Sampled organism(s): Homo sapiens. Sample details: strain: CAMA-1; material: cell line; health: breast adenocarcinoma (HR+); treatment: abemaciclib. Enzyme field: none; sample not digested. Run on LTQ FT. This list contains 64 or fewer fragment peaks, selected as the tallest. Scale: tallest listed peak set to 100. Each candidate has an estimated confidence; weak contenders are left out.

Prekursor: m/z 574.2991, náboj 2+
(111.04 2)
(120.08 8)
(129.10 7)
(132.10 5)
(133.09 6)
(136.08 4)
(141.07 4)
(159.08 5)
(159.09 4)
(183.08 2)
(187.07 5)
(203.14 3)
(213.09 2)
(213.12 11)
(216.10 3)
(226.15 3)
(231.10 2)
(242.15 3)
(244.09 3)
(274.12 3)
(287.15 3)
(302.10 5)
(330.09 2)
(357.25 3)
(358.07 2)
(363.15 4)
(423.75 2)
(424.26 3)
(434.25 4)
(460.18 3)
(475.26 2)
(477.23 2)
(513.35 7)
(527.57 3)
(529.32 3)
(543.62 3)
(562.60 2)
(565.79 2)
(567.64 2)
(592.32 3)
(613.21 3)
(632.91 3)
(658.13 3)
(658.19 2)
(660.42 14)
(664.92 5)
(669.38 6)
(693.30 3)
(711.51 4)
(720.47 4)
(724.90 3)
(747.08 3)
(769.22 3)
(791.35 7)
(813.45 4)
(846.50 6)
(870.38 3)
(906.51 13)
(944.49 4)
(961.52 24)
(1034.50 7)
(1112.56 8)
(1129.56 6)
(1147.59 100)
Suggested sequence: GEDWFRPKL
Assignment confidence: 0.99
Precursor error: +1.3 ppm | Cleavages seen: 6 of 8 | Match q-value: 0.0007 | Species: Homo sapiens | Neutral mass: 1146.584 Da | Order not fixed by the main ion series: G1-E2, P7-K8
Peak annotations:
132.10,y1
357.25,y3
513.35,y4
660.42,y5
846.50,y6
423.75,y6(2+)
961.52,y7
187.07,b2
302.10,b3
791.35,b6
944.49,y7-NH3
870.38,b7-H2O
159.08,a2
565.79,precursor-NH3(2+)
1147.59,precursor
529.32,int FRPK
120.08,imm. F
159.09,imm. W